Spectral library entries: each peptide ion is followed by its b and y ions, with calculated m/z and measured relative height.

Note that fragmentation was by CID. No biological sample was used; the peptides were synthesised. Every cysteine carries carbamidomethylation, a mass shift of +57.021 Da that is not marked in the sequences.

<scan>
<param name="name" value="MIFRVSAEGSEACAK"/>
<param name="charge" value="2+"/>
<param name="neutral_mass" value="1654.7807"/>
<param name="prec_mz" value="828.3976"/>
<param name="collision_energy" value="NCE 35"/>
<msms>
  <pt mz="245.132" intensity="0.04" ann="b2"/>
  <pt mz="378.181" intensity="0.27" ann="y3"/>
  <pt mz="392.200" intensity="0.02" ann="b3"/>
  <pt mz="403.223" intensity="0.01" ann="b7++"/>
  <pt mz="426.182" intensity="0.01" ann="y8++"/>
  <pt mz="449.218" intensity="0.62" ann="y4"/>
  <pt mz="467.744" intensity="0.01" ann="b8++"/>
  <pt mz="496.255" intensity="0.05" ann="b9++"/>
  <pt mz="505.216" intensity="0.04" ann="y10++"/>
  <pt mz="539.771" intensity="0.02" ann="b10++"/>
  <pt mz="548.301" intensity="0.38" ann="b4"/>
  <pt mz="578.260" intensity="0.15" ann="y5"/>
  <pt mz="604.292" intensity="0.11" ann="b11++"/>
  <pt mz="632.801" intensity="0.07" ann="y12++"/>
  <pt mz="639.811" intensity="0.07" ann="b12++"/>
  <pt mz="647.370" intensity="0.16" ann="b5"/>
  <pt mz="665.292" intensity="0.21" ann="y6"/>
  <pt mz="706.335" intensity="0.24" ann="y13++"/>
  <pt mz="719.826" intensity="0.05" ann="b13++"/>
  <pt mz="722.314" intensity="0.71" ann="y7"/>
  <pt mz="734.402" intensity="0.39" ann="b6"/>
  <pt mz="755.345" intensity="0.04" ann="b14++"/>
  <pt mz="762.877" intensity="0.07" ann="y14++"/>
  <pt mz="805.439" intensity="0.55" ann="b7"/>
  <pt mz="851.356" intensity="0.27" ann="y8"/>
  <pt mz="922.393" intensity="0.25" ann="y9"/>
  <pt mz="934.482" intensity="1.00" ann="b8"/>
  <pt mz="991.503" intensity="0.33" ann="b9"/>
  <pt mz="1009.425" intensity="0.39" ann="y10"/>
  <pt mz="1078.535" intensity="0.30" ann="b10"/>
  <pt mz="1108.494" intensity="0.26" ann="y11"/>
  <pt mz="1207.578" intensity="0.86" ann="b11"/>
  <pt mz="1264.595" intensity="0.03" ann="y12"/>
  <pt mz="1278.615" intensity="0.78" ann="b12"/>
  <pt mz="1411.663" intensity="0.12" ann="y13"/>
  <pt mz="1438.645" intensity="0.38" ann="b13"/>
  <pt mz="1509.682" intensity="0.56" ann="b14"/>
</msms>
</scan>

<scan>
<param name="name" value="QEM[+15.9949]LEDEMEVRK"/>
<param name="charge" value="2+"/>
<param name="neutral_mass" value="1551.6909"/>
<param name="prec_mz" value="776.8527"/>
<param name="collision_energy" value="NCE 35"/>
<msms>
  <pt mz="258.108" intensity="0.03" ann="b2"/>
  <pt mz="303.214" intensity="0.22" ann="y2"/>
  <pt mz="402.282" intensity="0.39" ann="y3"/>
  <pt mz="405.144" intensity="0.13" ann="b3"/>
  <pt mz="518.228" intensity="0.07" ann="b4"/>
  <pt mz="531.325" intensity="0.19" ann="y4"/>
  <pt mz="574.784" intensity="0.08" ann="y9++"/>
  <pt mz="647.271" intensity="0.10" ann="b5"/>
  <pt mz="648.302" intensity="0.46" ann="y10++"/>
  <pt mz="662.365" intensity="0.42" ann="y5"/>
  <pt mz="703.800" intensity="0.48" ann="b11++"/>
  <pt mz="712.823" intensity="0.63" ann="y11++"/>
  <pt mz="762.297" intensity="0.43" ann="b6"/>
  <pt mz="791.408" intensity="1.00" ann="y6"/>
  <pt mz="891.340" intensity="0.08" ann="b7"/>
  <pt mz="906.435" intensity="0.57" ann="y7"/>
  <pt mz="1022.381" intensity="0.09" ann="b8"/>
  <pt mz="1035.478" intensity="0.37" ann="y8"/>
  <pt mz="1148.562" intensity="0.21" ann="y9"/>
  <pt mz="1151.423" intensity="0.12" ann="b9"/>
  <pt mz="1250.492" intensity="0.08" ann="b10"/>
  <pt mz="1295.597" intensity="0.17" ann="y10"/>
  <pt mz="1406.593" intensity="0.05" ann="b11"/>
  <pt mz="1424.640" intensity="0.09" ann="y11"/>
</msms>
</scan>

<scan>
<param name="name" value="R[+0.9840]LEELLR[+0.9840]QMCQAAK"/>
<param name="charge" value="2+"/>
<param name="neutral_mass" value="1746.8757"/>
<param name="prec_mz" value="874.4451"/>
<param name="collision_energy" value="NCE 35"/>
<msms>
  <pt mz="289.187" intensity="0.26" ann="y3"/>
  <pt mz="400.219" intensity="0.11" ann="b3"/>
  <pt mz="417.246" intensity="0.04" ann="y4"/>
  <pt mz="529.262" intensity="0.11" ann="b4"/>
  <pt mz="577.276" intensity="1.00" ann="y5"/>
  <pt mz="610.318" intensity="0.03" ann="y10++"/>
  <pt mz="642.346" intensity="0.04" ann="b5"/>
  <pt mz="674.839" intensity="0.06" ann="y11++"/>
  <pt mz="708.317" intensity="0.30" ann="y6"/>
  <pt mz="730.355" intensity="0.10" ann="b11++"/>
  <pt mz="739.361" intensity="0.14" ann="y12++"/>
  <pt mz="755.430" intensity="0.13" ann="b6"/>
  <pt mz="765.874" intensity="0.35" ann="b12++"/>
  <pt mz="795.903" intensity="0.17" ann="y13++"/>
  <pt mz="836.375" intensity="0.73" ann="y7"/>
  <pt mz="912.515" intensity="0.17" ann="b7"/>
  <pt mz="993.460" intensity="0.45" ann="y8"/>
  <pt mz="1040.573" intensity="0.18" ann="b8"/>
  <pt mz="1106.545" intensity="0.20" ann="y9"/>
  <pt mz="1171.614" intensity="0.15" ann="b9"/>
  <pt mz="1219.629" intensity="0.16" ann="y10"/>
  <pt mz="1331.645" intensity="0.21" ann="b10"/>
  <pt mz="1348.671" intensity="0.20" ann="y11"/>
  <pt mz="1459.703" intensity="0.20" ann="b11"/>
  <pt mz="1477.714" intensity="0.08" ann="y12"/>
  <pt mz="1530.740" intensity="0.12" ann="b12"/>
  <pt mz="1590.798" intensity="0.03" ann="y13"/>
  <pt mz="1601.777" intensity="0.30" ann="b13"/>
</msms>
</scan>

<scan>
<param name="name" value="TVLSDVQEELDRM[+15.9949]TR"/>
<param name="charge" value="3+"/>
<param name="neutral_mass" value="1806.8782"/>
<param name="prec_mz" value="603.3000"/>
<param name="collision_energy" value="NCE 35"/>
<msms>
  <pt mz="201.123" intensity="0.05" ann="b2"/>
  <pt mz="314.207" intensity="0.01" ann="b3"/>
  <pt mz="646.817" intensity="0.01" ann="y10++"/>
  <pt mz="704.330" intensity="0.03" ann="y11++"/>
  <pt mz="747.846" intensity="0.15" ann="y12++"/>
  <pt mz="804.388" intensity="1.00" ann="y13++"/>
</msms>
</scan>

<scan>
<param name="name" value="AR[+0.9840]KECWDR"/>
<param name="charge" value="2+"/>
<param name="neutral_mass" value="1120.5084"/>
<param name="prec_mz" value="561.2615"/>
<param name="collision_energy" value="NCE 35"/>
<msms>
  <pt mz="175.119" intensity="0.06" ann="y1"/>
  <pt mz="229.130" intensity="0.05" ann="b2"/>
  <pt mz="290.146" intensity="0.02" ann="y2"/>
  <pt mz="357.224" intensity="0.01" ann="b3"/>
  <pt mz="447.200" intensity="0.90" ann="y6++"/>
  <pt mz="476.225" intensity="0.04" ann="y3"/>
  <pt mz="486.267" intensity="0.02" ann="b4"/>
  <pt mz="525.743" intensity="0.04" ann="y7++"/>
  <pt mz="636.256" intensity="0.15" ann="y4"/>
  <pt mz="765.298" intensity="0.32" ann="y5"/>
  <pt mz="893.393" intensity="1.00" ann="y6"/>
  <pt mz="947.404" intensity="0.06" ann="b7"/>
</msms>
</scan>

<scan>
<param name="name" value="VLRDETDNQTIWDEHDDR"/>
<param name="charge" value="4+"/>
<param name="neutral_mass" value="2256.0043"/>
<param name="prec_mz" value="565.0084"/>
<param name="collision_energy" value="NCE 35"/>
<msms>
  <pt mz="175.119" intensity="0.03" ann="y1"/>
  <pt mz="185.134" intensity="0.03" ann="b3++"/>
  <pt mz="213.160" intensity="0.03" ann="b2"/>
  <pt mz="242.648" intensity="0.03" ann="b4++"/>
  <pt mz="262.772" intensity="0.01" ann="y6+++"/>
  <pt mz="271.620" intensity="0.02" ann="y4++"/>
  <pt mz="290.146" intensity="0.07" ann="y2"/>
  <pt mz="307.169" intensity="0.01" ann="b5++"/>
  <pt mz="336.141" intensity="0.14" ann="y5++"/>
  <pt mz="357.693" intensity="0.05" ann="b6++"/>
  <pt mz="362.493" intensity="0.01" ann="y8+++"/>
  <pt mz="369.261" intensity="0.02" ann="b3"/>
  <pt mz="393.654" intensity="0.06" ann="y6++"/>
  <pt mz="396.176" intensity="0.03" ann="y9+++"/>
  <pt mz="405.173" intensity="0.04" ann="y3"/>
  <pt mz="415.206" intensity="0.17" ann="b7++"/>
  <pt mz="438.862" intensity="0.06" ann="y10+++"/>
  <pt mz="472.228" intensity="0.19" ann="b8++"/>
  <pt mz="476.876" intensity="0.17" ann="y11+++"/>
  <pt mz="484.288" intensity="0.05" ann="b4"/>
  <pt mz="486.694" intensity="0.49" ann="y7++"/>
  <pt mz="515.218" intensity="0.09" ann="y12+++"/>
  <pt mz="536.257" intensity="0.49" ann="b9++"/>
  <pt mz="542.232" intensity="0.10" ann="y4"/>
  <pt mz="543.236" intensity="0.95" ann="y8++"/>
  <pt mz="548.901" intensity="0.18" ann="y13+++"/>
  <pt mz="586.781" intensity="0.14" ann="b10++"/>
  <pt mz="591.915" intensity="0.02" ann="y14+++"/>
  <pt mz="593.760" intensity="1.00" ann="y9++"/>
  <pt mz="613.330" intensity="0.06" ann="b5"/>
  <pt mz="618.287" intensity="0.04" ann="b15+++"/>
  <pt mz="630.258" intensity="0.04" ann="y15+++"/>
  <pt mz="643.323" intensity="0.13" ann="b11++"/>
  <pt mz="656.629" intensity="0.02" ann="b16+++"/>
  <pt mz="657.789" intensity="0.13" ann="y10++"/>
  <pt mz="671.274" intensity="0.08" ann="y5"/>
  <pt mz="682.291" intensity="0.09" ann="y16+++"/>
  <pt mz="714.378" intensity="0.21" ann="b6"/>
  <pt mz="719.986" intensity="0.04" ann="y17+++"/>
  <pt mz="772.324" intensity="0.06" ann="y12++"/>
  <pt mz="786.301" intensity="0.02" ann="y6"/>
  <pt mz="793.876" intensity="0.04" ann="b13++"/>
  <pt mz="822.848" intensity="0.02" ann="y13++"/>
  <pt mz="829.405" intensity="0.13" ann="b7"/>
  <pt mz="858.397" intensity="0.02" ann="b14++"/>
  <pt mz="943.448" intensity="0.04" ann="b8"/>
  <pt mz="944.883" intensity="0.04" ann="y15++"/>
  <pt mz="972.381" intensity="0.02" ann="y7"/>
  <pt mz="984.440" intensity="0.01" ann="b16++"/>
</msms>
</scan>

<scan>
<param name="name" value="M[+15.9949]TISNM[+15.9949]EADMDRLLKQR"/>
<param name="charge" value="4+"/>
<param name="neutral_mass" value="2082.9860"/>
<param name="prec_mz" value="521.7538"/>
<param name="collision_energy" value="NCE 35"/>
<msms>
  <pt mz="175.119" intensity="0.03" ann="y1"/>
  <pt mz="249.090" intensity="0.08" ann="b2"/>
  <pt mz="271.852" intensity="0.11" ann="y6+++"/>
  <pt mz="303.178" intensity="0.01" ann="y2"/>
  <pt mz="310.194" intensity="0.05" ann="y7+++"/>
  <pt mz="353.875" intensity="0.05" ann="y8+++"/>
  <pt mz="362.174" intensity="0.05" ann="b3"/>
  <pt mz="392.217" intensity="0.03" ann="y9+++"/>
  <pt mz="407.275" intensity="0.05" ann="y6++"/>
  <pt mz="415.896" intensity="0.14" ann="y10+++"/>
  <pt mz="431.272" intensity="0.05" ann="y3"/>
  <pt mz="458.910" intensity="0.03" ann="y11+++"/>
  <pt mz="464.788" intensity="0.05" ann="y7++"/>
  <pt mz="507.922" intensity="0.22" ann="y12+++"/>
  <pt mz="530.308" intensity="0.10" ann="y8++"/>
  <pt mz="544.357" intensity="0.01" ann="y4"/>
  <pt mz="545.936" intensity="0.15" ann="y13+++"/>
  <pt mz="563.249" intensity="0.03" ann="b5"/>
  <pt mz="574.947" intensity="1.00" ann="y14+++"/>
  <pt mz="587.822" intensity="0.58" ann="y9++"/>
  <pt mz="594.613" intensity="0.01" ann="b15+++"/>
  <pt mz="612.642" intensity="0.95" ann="y15+++"/>
  <pt mz="623.340" intensity="0.53" ann="y10++"/>
  <pt mz="637.299" intensity="0.03" ann="b16+++"/>
  <pt mz="646.324" intensity="0.23" ann="y16+++"/>
  <pt mz="657.441" intensity="0.04" ann="y5"/>
  <pt mz="687.862" intensity="0.33" ann="y11++"/>
  <pt mz="710.285" intensity="0.03" ann="b6"/>
  <pt mz="761.379" intensity="0.07" ann="y12++"/>
  <pt mz="818.401" intensity="0.03" ann="y13++"/>
  <pt mz="839.327" intensity="0.03" ann="b7"/>
  <pt mz="861.917" intensity="0.10" ann="y14++"/>
</msms>
</scan>

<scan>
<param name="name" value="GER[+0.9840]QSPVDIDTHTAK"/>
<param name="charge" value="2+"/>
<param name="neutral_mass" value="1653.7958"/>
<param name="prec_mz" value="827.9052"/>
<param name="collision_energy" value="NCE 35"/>
<msms>
  <pt mz="319.198" intensity="0.07" ann="y3"/>
  <pt mz="344.156" intensity="0.02" ann="b3"/>
  <pt mz="456.257" intensity="0.05" ann="y4"/>
  <pt mz="472.215" intensity="0.01" ann="b4"/>
  <pt mz="492.243" intensity="0.01" ann="b9++"/>
  <pt mz="549.757" intensity="0.02" ann="b10++"/>
  <pt mz="557.304" intensity="0.21" ann="y5"/>
  <pt mz="559.247" intensity="0.08" ann="b5"/>
  <pt mz="592.301" intensity="0.03" ann="y11++"/>
  <pt mz="656.300" intensity="0.24" ann="b6"/>
  <pt mz="672.331" intensity="0.32" ann="y6"/>
  <pt mz="734.873" intensity="0.23" ann="y13++"/>
  <pt mz="754.852" intensity="0.05" ann="b14++"/>
  <pt mz="755.368" intensity="0.08" ann="b7"/>
  <pt mz="785.415" intensity="0.37" ann="y7"/>
  <pt mz="799.394" intensity="0.04" ann="y14++"/>
  <pt mz="870.395" intensity="0.07" ann="b8"/>
  <pt mz="900.442" intensity="0.30" ann="y8"/>
  <pt mz="983.479" intensity="0.06" ann="b9"/>
  <pt mz="999.511" intensity="0.03" ann="y9"/>
  <pt mz="1096.563" intensity="1.00" ann="y10"/>
  <pt mz="1098.506" intensity="0.11" ann="b10"/>
  <pt mz="1183.595" intensity="0.62" ann="y11"/>
  <pt mz="1199.554" intensity="0.02" ann="b11"/>
  <pt mz="1311.654" intensity="0.20" ann="y12"/>
  <pt mz="1336.613" intensity="0.06" ann="b12"/>
  <pt mz="1437.661" intensity="0.03" ann="b13"/>
  <pt mz="1508.698" intensity="0.03" ann="b14"/>
</msms>
</scan>

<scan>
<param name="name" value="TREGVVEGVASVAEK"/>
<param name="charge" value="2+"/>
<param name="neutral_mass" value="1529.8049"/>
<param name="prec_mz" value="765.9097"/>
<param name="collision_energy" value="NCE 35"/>
<msms>
  <pt mz="258.156" intensity="0.28" ann="b2"/>
  <pt mz="276.155" intensity="0.13" ann="y2"/>
  <pt mz="347.193" intensity="0.52" ann="y3"/>
  <pt mz="386.203" intensity="0.01" ann="b7++"/>
  <pt mz="387.199" intensity="0.08" ann="b3"/>
  <pt mz="414.714" intensity="0.04" ann="b8++"/>
  <pt mz="444.220" intensity="0.05" ann="b4"/>
  <pt mz="445.235" intensity="0.01" ann="y9++"/>
  <pt mz="446.261" intensity="0.20" ann="y4"/>
  <pt mz="464.248" intensity="0.12" ann="b9++"/>
  <pt mz="499.767" intensity="0.09" ann="b10++"/>
  <pt mz="533.293" intensity="0.37" ann="y5"/>
  <pt mz="543.289" intensity="0.33" ann="b5"/>
  <pt mz="544.303" intensity="0.07" ann="y11++"/>
  <pt mz="592.817" intensity="0.05" ann="b12++"/>
  <pt mz="604.330" intensity="0.50" ann="y6"/>
  <pt mz="628.336" intensity="0.04" ann="b13++"/>
  <pt mz="637.335" intensity="0.02" ann="y13++"/>
  <pt mz="642.357" intensity="0.34" ann="b6"/>
  <pt mz="692.857" intensity="0.05" ann="b14++"/>
  <pt mz="703.398" intensity="0.08" ann="y7"/>
  <pt mz="715.386" intensity="0.07" ann="y14++"/>
  <pt mz="760.420" intensity="0.08" ann="y8"/>
  <pt mz="771.400" intensity="0.31" ann="b7"/>
  <pt mz="828.421" intensity="0.26" ann="b8"/>
  <pt mz="889.463" intensity="0.26" ann="y9"/>
  <pt mz="927.489" intensity="0.69" ann="b9"/>
  <pt mz="988.531" intensity="0.29" ann="y10"/>
  <pt mz="998.527" intensity="0.71" ann="b10"/>
  <pt mz="1085.559" intensity="0.47" ann="b11"/>
  <pt mz="1087.599" intensity="0.04" ann="y11"/>
  <pt mz="1144.621" intensity="0.13" ann="y12"/>
  <pt mz="1184.627" intensity="0.94" ann="b12"/>
  <pt mz="1255.664" intensity="0.95" ann="b13"/>
  <pt mz="1273.663" intensity="0.23" ann="y13"/>
  <pt mz="1384.707" intensity="1.00" ann="b14"/>
</msms>
</scan>

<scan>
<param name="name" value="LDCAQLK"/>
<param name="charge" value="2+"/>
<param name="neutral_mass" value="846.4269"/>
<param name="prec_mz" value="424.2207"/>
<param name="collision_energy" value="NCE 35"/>
<msms>
  <pt mz="147.113" intensity="0.06" ann="y1"/>
  <pt mz="229.118" intensity="0.33" ann="b2"/>
  <pt mz="230.150" intensity="0.02" ann="y4++"/>
  <pt mz="260.197" intensity="0.08" ann="y2"/>
  <pt mz="310.165" intensity="0.09" ann="y5++"/>
  <pt mz="367.679" intensity="0.02" ann="y6++"/>
  <pt mz="388.255" intensity="0.07" ann="y3"/>
  <pt mz="389.149" intensity="0.13" ann="b3"/>
  <pt mz="459.293" intensity="0.21" ann="y4"/>
  <pt mz="460.186" intensity="0.05" ann="b4"/>
  <pt mz="588.245" intensity="0.04" ann="b5"/>
  <pt mz="619.323" intensity="1.00" ann="y5"/>
  <pt mz="701.329" intensity="0.06" ann="b6"/>
  <pt mz="734.350" intensity="0.32" ann="y6"/>
</msms>
</scan>

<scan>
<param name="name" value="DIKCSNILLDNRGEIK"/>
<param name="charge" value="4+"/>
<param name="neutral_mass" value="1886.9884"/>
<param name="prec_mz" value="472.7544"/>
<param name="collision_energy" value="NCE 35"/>
<msms>
  <pt mz="147.113" intensity="0.01" ann="y1"/>
  <pt mz="201.459" intensity="0.10" ann="y5+++"/>
  <pt mz="229.118" intensity="0.05" ann="b2"/>
  <pt mz="260.197" intensity="0.09" ann="y2"/>
  <pt mz="353.205" intensity="0.11" ann="y9+++"/>
  <pt mz="358.706" intensity="0.28" ann="y6++"/>
  <pt mz="359.663" intensity="0.13" ann="b6++"/>
  <pt mz="390.900" intensity="0.04" ann="y10+++"/>
  <pt mz="416.220" intensity="0.25" ann="y7++"/>
  <pt mz="428.914" intensity="0.01" ann="y11+++"/>
  <pt mz="446.261" intensity="0.02" ann="y4"/>
  <pt mz="457.925" intensity="0.02" ann="y12+++"/>
  <pt mz="511.268" intensity="0.18" ann="y13+++"/>
  <pt mz="529.304" intensity="1.00" ann="y9++"/>
  <pt mz="553.966" intensity="0.60" ann="y14+++"/>
  <pt mz="581.302" intensity="0.02" ann="b15+++"/>
  <pt mz="585.846" intensity="0.20" ann="y10++"/>
  <pt mz="586.803" intensity="0.08" ann="b10++"/>
  <pt mz="604.276" intensity="0.02" ann="b5"/>
  <pt mz="686.383" intensity="0.06" ann="y12++"/>
  <pt mz="716.405" intensity="0.01" ann="y6"/>
  <pt mz="718.319" intensity="0.12" ann="b6"/>
  <pt mz="831.403" intensity="0.07" ann="b7"/>
</msms>
</scan>

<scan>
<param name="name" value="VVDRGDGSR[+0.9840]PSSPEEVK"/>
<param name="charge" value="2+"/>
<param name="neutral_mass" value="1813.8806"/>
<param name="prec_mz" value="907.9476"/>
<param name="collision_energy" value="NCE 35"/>
<msms>
  <pt mz="375.224" intensity="0.05" ann="y3"/>
  <pt mz="470.272" intensity="0.04" ann="b4"/>
  <pt mz="527.294" intensity="0.02" ann="b5"/>
  <pt mz="587.291" intensity="0.02" ann="y11++"/>
  <pt mz="601.319" intensity="0.25" ann="y5"/>
  <pt mz="607.792" intensity="0.01" ann="b12++"/>
  <pt mz="642.321" intensity="1.00" ann="b6"/>
  <pt mz="688.351" intensity="0.08" ann="y6"/>
  <pt mz="699.342" intensity="0.04" ann="b7"/>
  <pt mz="720.839" intensity="0.03" ann="b14++"/>
  <pt mz="751.366" intensity="0.21" ann="y14++"/>
  <pt mz="775.383" intensity="0.05" ann="y7"/>
  <pt mz="785.361" intensity="0.05" ann="b15++"/>
  <pt mz="786.374" intensity="0.08" ann="b8"/>
  <pt mz="808.879" intensity="0.04" ann="y15++"/>
  <pt mz="834.895" intensity="0.06" ann="b16++"/>
  <pt mz="858.413" intensity="0.01" ann="y16++"/>
  <pt mz="872.436" intensity="0.84" ann="y8"/>
  <pt mz="943.459" intensity="0.30" ann="b9"/>
  <pt mz="1029.521" intensity="0.02" ann="y9"/>
  <pt mz="1040.512" intensity="0.01" ann="b10"/>
  <pt mz="1116.553" intensity="0.01" ann="y10"/>
  <pt mz="1127.544" intensity="0.05" ann="b11"/>
  <pt mz="1173.575" intensity="0.37" ann="y11"/>
  <pt mz="1214.576" intensity="0.16" ann="b12"/>
  <pt mz="1345.623" intensity="0.02" ann="y13"/>
  <pt mz="1440.671" intensity="0.05" ann="b14"/>
  <pt mz="1569.714" intensity="0.13" ann="b15"/>
  <pt mz="1668.782" intensity="0.05" ann="b16"/>
</msms>
</scan>